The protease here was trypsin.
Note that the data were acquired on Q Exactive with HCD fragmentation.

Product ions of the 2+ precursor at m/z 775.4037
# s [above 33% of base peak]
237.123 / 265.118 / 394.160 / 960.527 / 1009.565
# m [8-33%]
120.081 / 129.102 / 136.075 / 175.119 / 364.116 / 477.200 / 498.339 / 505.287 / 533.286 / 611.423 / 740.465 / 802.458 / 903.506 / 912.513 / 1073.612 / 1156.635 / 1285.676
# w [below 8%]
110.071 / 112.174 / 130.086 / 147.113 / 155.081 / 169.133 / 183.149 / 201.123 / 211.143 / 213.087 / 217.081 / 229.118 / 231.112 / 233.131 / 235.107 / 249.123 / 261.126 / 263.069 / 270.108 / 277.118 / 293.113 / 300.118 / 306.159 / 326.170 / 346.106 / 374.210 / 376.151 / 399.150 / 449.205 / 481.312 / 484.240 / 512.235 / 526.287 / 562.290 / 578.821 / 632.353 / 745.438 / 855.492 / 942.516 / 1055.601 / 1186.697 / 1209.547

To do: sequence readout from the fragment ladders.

Neutral mass 1548.793 Da (precursor m/z 775.4037, 2+).

With water plus a proton (19.018) as the starting point, the y ladder from the C-terminus reads:
y1 175.119: +156.101 = R
y2 306.159: +131.040 = M
y ion 533.286: +227.127 = a mass that would fit A + R, or L/I + N, or Q + V
y ion 632.353: +99.067 = V
y ion 745.438: +113.085 = L/I
y ion 802.458: +57.020 = G
y ion 903.506: +101.048 = T
y ion 960.527: +57.021 = G
y ion 1073.612: +113.085 = L/I
y ion 1186.697: +113.085 = L/I
The whole peptide (MH+) lies 363.10 above the last y ion, matching a gap (residues unknown)

The b-ion series, read from the N-terminus, with a start of 1.007 (one proton):
b2 217.081: +216.074 = a mass that would fit D + T, or E + S
b3 364.116: +147.035 = M(+15.99)
b4 477.200: +113.084 = L/I

From these steps alone: (216.074 Da)M(+15.99)LLGTGLV(227.127 Da)MR. Each L may be isoleucine.

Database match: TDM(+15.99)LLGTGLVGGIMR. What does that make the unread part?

216.074 Da is TD, whose residues add up to 216.075.
227.127 Da is GGI, whose residues add up to 227.127.
The whole peptide comes to 1548.800 Da, against 1548.793 measured.

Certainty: almost certain
What each peak is: y(10) (960.527), b(3) (364.116), y(11) (1073.612), y(8) (802.458), y(1) (175.119), b(4) (477.200), y(5) (533.286), y(9) (903.506), y(6) (632.353), internal DM(+15.99)L (376.151), y(12) (1186.697), y(10)-18 (942.516), a(4) (449.205), b(2) (217.081), b(3)-64 (300.118), b(3)-18 (346.106), internal M(+15.99)LL (374.210), y(7) (745.438), y(2) (306.159), y(11)-18 (1055.601), b(5)-64 (526.287)